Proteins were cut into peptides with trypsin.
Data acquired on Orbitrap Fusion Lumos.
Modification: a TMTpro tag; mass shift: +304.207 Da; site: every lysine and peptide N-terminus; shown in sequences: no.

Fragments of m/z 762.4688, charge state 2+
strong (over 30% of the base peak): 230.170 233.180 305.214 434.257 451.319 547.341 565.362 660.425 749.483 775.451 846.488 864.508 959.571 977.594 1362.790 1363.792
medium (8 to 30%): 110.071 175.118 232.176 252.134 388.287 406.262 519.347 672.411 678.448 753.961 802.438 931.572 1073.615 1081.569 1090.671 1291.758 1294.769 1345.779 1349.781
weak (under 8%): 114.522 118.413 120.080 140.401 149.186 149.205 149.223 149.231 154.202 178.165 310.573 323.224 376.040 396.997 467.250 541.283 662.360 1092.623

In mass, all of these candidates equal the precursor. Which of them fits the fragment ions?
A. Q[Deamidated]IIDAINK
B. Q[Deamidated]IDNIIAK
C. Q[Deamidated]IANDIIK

It's A: Q[Deamidated]IIDAINK.

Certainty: 0.99
Fragment annotation: y1 451.319; y2 565.362; y3 678.448; y4 749.483; y5 864.508; y6 977.594; y7 1090.671; b1 434.257; b2 547.341; b3 660.425; b4 775.451; b5 846.488; b6 959.571; b7 1073.615; a1 406.262; a2 519.347; a6 931.572; precursor-NH3++ 753.961; whole tag 305.214